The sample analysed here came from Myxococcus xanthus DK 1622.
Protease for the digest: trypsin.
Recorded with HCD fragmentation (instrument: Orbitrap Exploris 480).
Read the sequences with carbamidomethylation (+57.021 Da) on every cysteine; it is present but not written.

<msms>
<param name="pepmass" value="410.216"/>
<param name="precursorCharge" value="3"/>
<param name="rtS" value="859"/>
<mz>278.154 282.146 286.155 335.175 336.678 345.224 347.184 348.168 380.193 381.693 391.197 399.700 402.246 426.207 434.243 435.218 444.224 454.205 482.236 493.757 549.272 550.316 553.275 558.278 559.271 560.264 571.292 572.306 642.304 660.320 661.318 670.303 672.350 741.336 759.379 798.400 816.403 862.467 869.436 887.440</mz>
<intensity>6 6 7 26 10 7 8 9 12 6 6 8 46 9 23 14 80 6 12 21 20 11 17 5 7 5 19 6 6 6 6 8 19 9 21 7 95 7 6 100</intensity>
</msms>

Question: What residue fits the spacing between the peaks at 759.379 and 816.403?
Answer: Gap: 57.024 | Match: glycine (G) | Residue mass: 57.021

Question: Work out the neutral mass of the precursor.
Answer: With 1.00728 as the proton mass, (m/z − 1.00728) × 3 = 1227.626 Da.

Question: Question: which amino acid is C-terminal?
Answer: Lysine, written K.

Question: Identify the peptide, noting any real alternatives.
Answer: IEVAGSTHVGMK 99%

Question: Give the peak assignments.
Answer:
ion	m/z
y9	887.44
y8	816.40
y9(2+)	444.22
y3	335.18
y4	434.24
y7	759.38
y10(2+)	493.76
y11-18(2+)	549.27
y6	672.35
y9-18(2+)	435.22
y7(2+)	380.19
y6(2+)	336.68
y8-18(2+)	399.70
y5(2+)	286.16
y8-18	798.40
y2	278.15
y9-18	869.44
y11(2+)	558.28